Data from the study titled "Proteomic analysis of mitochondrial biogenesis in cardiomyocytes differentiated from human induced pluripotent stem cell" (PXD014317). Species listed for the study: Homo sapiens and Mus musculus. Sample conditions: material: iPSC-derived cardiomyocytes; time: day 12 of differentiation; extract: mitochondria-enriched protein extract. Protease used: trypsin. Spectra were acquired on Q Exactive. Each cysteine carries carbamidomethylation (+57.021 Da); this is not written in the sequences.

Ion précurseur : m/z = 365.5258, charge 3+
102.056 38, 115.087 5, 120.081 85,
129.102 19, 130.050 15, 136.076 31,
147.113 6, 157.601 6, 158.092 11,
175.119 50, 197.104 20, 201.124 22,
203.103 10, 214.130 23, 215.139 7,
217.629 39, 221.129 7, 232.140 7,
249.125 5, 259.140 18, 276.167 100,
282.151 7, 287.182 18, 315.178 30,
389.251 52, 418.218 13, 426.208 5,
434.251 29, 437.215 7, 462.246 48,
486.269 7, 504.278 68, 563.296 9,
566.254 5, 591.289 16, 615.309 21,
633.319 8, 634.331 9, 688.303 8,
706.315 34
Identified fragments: imm. E (102.056), imm. F (120.081), b3++ (158.092), y1 (175.119), b2-NH3 (197.104), b2 (214.130), internal IT (215.139), internal TF-CO (221.129), internal TF (249.125), y2-NH3 (259.140), y2 (276.167), a3 (287.182), b3 (315.178), y3 (389.251), a4 (434.251), b4 (462.246), y4-H2O (486.269), y4 (504.278), a5 (563.296), b5 (591.289), y5-H2O (615.309), y5 (633.319), b6-H2O (688.303), b6 (706.315)
Proposed sequence: GRTFEDITR [almost certain, 99%]
Chemical formula: C46H75N15O16
Calculated mass: 1093.5516 Da
Neutral mass: 1093.556 Da
Order taken from the database: G1-R2